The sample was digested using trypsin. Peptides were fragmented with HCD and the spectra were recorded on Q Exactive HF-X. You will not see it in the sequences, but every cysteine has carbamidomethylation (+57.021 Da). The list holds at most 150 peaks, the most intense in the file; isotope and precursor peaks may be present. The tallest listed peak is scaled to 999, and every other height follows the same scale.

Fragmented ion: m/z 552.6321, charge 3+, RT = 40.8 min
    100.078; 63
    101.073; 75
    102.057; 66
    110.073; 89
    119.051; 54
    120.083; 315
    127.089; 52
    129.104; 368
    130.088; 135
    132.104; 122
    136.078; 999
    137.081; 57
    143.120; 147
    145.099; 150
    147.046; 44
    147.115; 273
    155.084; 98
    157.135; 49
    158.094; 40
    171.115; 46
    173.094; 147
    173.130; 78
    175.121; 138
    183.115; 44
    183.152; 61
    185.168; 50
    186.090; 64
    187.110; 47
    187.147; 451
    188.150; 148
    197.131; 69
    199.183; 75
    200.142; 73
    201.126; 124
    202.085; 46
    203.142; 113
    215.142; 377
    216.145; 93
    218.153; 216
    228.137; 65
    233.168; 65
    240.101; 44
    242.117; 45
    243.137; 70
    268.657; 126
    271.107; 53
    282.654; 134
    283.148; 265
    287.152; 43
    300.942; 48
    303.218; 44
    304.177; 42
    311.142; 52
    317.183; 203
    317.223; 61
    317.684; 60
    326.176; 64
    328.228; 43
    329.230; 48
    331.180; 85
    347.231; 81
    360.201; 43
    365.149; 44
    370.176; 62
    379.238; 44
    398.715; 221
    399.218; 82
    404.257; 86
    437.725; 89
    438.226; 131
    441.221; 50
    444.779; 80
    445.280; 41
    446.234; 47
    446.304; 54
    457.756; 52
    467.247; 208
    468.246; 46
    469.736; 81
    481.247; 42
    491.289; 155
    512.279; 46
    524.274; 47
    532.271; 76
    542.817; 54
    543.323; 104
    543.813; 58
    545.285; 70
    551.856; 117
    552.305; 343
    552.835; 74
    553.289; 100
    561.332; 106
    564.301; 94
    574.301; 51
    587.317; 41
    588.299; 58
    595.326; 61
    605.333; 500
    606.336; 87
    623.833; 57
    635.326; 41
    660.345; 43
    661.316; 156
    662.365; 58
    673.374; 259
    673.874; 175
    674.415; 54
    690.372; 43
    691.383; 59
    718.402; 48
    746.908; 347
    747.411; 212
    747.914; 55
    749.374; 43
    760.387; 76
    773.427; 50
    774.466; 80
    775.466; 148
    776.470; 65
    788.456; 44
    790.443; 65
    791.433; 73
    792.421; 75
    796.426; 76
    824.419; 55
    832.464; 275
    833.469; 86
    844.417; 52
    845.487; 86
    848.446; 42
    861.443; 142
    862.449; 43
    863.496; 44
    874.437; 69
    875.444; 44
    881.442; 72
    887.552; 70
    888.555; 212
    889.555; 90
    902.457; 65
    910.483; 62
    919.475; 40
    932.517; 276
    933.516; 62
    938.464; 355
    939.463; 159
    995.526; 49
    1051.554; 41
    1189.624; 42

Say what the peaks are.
{"147.115": "y1", "218.153": "y2", "317.223": "y3", "404.257": "y4", "491.289": "y5", "605.333": "y6", "832.464": "y9", "995.526": "y10", "595.326": "y12(2+)", "673.374": "y13(2+)", "746.908": "y14(2+)", "311.142": "b2", "467.247": "b3", "564.301": "b4", "282.654": "b4(2+)", "331.180": "b5(2+)", "824.419": "b6", "881.442": "b7", "441.221": "b7(2+)", "938.464": "b8", "469.736": "b8(2+)", "1051.554": "b9", "129.104": "y1-H2O", "130.088": "y1-NH3", "200.142": "y2-H2O", "201.126": "y2-NH3", "587.317": "y6-H2O", "574.301": "b10-H2O(2+)", "283.148": "a2", "796.426": "a6", "143.120": "internal GI-CO", "171.115": "internal GI", "187.110": "internal SV", "202.085": "internal NS", "228.137": "internal IN", "120.083": "imm(F)", "136.078": "imm(Y)", "137.081": "imm(Y)+i", "468.246": "b3+i", "606.336": "y6+i", "673.874": "y13(2+)+i", "747.411": "y14(2+)+i", "747.914": "y14(2+)+2i", "833.469": "y9+i", "939.463": "b8+i"}

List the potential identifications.
- YFRPPYGGINSSVAK (prob. 0.99)
Probable co-eluting peptide: QAIVEDVTVK [z=2] - y3 347.231, y4 446.304, y5 561.332, y6 690.372